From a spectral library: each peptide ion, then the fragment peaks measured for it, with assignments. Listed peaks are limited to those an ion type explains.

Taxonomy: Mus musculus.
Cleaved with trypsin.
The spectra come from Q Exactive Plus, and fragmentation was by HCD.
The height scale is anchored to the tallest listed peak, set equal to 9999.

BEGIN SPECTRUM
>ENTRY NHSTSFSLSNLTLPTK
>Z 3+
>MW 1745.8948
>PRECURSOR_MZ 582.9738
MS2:
(129.102, 2881) y1-H2O
(130.086, 1372) y1-NH3
(147.112, 2671) y1
(235.082, 1086) b2-NH3
(248.161, 1388) y2
(252.109, 2976) b2
(345.213, 9999) y3
(458.298, 1936) y4
(509.206, 1207) b5-H2O
(527.220, 1322) b5
(559.344, 3134) y5
(656.272, 1233) b6-H2O
(672.430, 1847) y6
(743.307, 4426) b7-H2O
(761.320, 2900) b7
(786.470, 1728) y7
(873.503, 3213) y8
END SPECTRUM
Estimated confidence: firm

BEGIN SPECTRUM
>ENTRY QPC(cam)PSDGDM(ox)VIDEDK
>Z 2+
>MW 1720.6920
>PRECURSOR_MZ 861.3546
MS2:
(129.102, 2912) y1-H2O
(130.086, 980) y1-NH3
(133.043, 3723) imm. C(cam)
(147.113, 3127) y1
(208.107, 5080) b2-H2O
(209.091, 987) b2-NH3
(226.117, 3288) b2
(258.089, 900) PC(cam) internal
(262.139, 3872) y2
(300.120, 636) PSD internal
(369.122, 9999) b3-NH3
(373.169, 1574) y3-H2O
(386.149, 874) b3
(391.181, 1139) y3
(472.168, 1743) PSDGD internal
(506.208, 7206) y4
(619.200, 638) PSDGDM(ox) internal
(619.291, 3186) y5
(667.247, 1034) b6-H2O
(668.778, 912) y12^2
(716.799, 939) y13-CH4SO^2
(748.791, 794) y13^2
(801.401, 662) y7-CH4SO
(839.296, 929) b8-H2O
(852.345, 4193) precursor-H2O^2
(865.399, 1596) y7
(986.348, 638) b9-H2O
(1037.448, 2693) y9
(1134.478, 669) y10-H2O
(1152.464, 1998) y10
(1239.497, 1043) y11
(1272.561, 2463) y12-CH4SO
(1318.550, 756) y12-H2O
(1336.563, 4307) y12
(1496.597, 901) y13
END SPECTRUM
Estimated confidence: firm

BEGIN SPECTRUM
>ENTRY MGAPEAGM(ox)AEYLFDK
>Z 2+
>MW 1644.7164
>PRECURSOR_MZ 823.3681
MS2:
(120.081, 6889) imm. F
(129.102, 9999) y1-H2O
(130.086, 2627) y1-NH3
(136.075, 4260) imm. Y
(147.112, 4277) y1
(189.069, 4785) b2
(260.107, 2854) b3
(262.139, 3432) y2
(298.139, 3442) APE internal
(409.207, 3579) y3
(522.292, 3442) y4
(661.819, 2873) y12-CH4SO^2
(685.351, 2214) y5
(693.814, 8520) y12^2
(814.398, 2110) y6
(885.436, 2425) y7
(1025.493, 3010) y9-CH4SO
(1096.536, 3776) y10-CH4SO
(1160.522, 4177) y10
(1289.578, 974) y11
(1322.627, 2085) y12-CH4SO
END SPECTRUM
Estimated confidence: firm

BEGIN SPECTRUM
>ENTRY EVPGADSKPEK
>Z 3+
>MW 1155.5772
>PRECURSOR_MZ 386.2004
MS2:
(84.045, 4620) imm. E-H2O
(84.081, 7183) imm. K-NH3
(102.056, 2704) a1
(129.103, 9999) y1-H2O
(130.086, 2381) y1-NH3
(147.113, 3233) y1
(201.124, 6054) a2
(211.107, 758) b2-H2O
(294.671, 1552) y5^2
(310.162, 1048) y9^3
(373.209, 3887) y3
(432.221, 3106) b9-H2O^2
(464.741, 2735) y9^2
(588.334, 823) y5
(703.364, 790) y6
(774.401, 750) y7
(831.421, 2050) y8
END SPECTRUM
Estimated confidence: firm

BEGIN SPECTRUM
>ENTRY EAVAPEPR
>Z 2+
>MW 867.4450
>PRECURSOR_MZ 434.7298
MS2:
(70.066, 4301) imm. P
(72.081, 9154) imm. V
(84.045, 1107) imm. E-H2O
(102.055, 1267) a1
(112.087, 444) imm. R-NH3
(143.118, 1677) AV-CO internal
(158.092, 444) y1-NH3
(171.113, 1030) AV internal
(173.092, 2383) a2
(175.119, 2946) y1
(183.076, 1332) b2-H2O
(199.107, 565) PE-CO internal
(201.087, 3510) b2
(227.101, 578) PE internal
(249.637, 4628) y4^2
(255.145, 1112) y2-NH3
(272.171, 7626) y2
(282.144, 4035) b3-H2O
(285.157, 597) y5^2
(300.155, 894) b3
(401.213, 695) y3
(498.266, 9999) y4
(569.303, 4226) y5
(668.374, 1907) y6
END SPECTRUM
Estimated confidence: firm

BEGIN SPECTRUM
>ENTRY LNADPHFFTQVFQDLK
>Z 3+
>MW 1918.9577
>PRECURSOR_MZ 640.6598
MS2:
(147.112, 9258) y1
(200.139, 2816) a2
(211.106, 3575) b2-NH3
(228.134, 9885) b2
(260.197, 9999) y2
(650.350, 9103) y5
(749.411, 8129) y6
(753.890, 8403) y12^2
(978.522, 3000) y8
(1125.581, 8875) y9
(1272.656, 9414) y10
END SPECTRUM
Estimated confidence: firm